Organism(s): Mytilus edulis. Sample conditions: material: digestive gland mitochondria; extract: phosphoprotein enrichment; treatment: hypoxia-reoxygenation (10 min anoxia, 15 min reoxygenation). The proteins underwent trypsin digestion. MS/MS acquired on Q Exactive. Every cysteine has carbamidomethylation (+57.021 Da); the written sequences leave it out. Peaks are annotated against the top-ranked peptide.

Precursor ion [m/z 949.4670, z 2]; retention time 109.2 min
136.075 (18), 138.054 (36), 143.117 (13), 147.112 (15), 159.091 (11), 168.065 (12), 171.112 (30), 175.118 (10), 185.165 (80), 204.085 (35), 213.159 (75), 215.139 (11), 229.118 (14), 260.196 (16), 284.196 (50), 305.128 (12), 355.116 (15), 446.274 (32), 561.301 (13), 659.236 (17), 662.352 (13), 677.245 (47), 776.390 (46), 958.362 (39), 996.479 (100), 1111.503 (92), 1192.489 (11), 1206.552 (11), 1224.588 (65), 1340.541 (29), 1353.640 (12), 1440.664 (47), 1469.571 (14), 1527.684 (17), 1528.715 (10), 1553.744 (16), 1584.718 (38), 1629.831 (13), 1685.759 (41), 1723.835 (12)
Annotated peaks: 147.11 y1 +K, 260.20 y2 +L, 446.27 y3 +W, 561.30 y4 +D, 662.35 y5 +T, 776.39 y6 +N, 996.48 y8 +GY, 1111.50 y9 +D, 1224.59 y10 +L, 1353.64 y11 +E, 1440.66 y12 +S, 1527.68 y13 +S, 1584.72 y14 +G, 1685.76 y15 +T, 213.16 b2 +VL, 185.17 a2, 215.14 internal LT, 229.12 internal LD, 136.08 imm. Y, 159.09 imm. W
Potential peptides: {"VLTGSSELDGYNTDWLK": "fairly high"}
Formula: C84H128N20O30 | Theoretical neutral mass: 1896.9105 Da | Precursor error: +4.7 ppm | Backbone bonds with an ion: 14 of 16 | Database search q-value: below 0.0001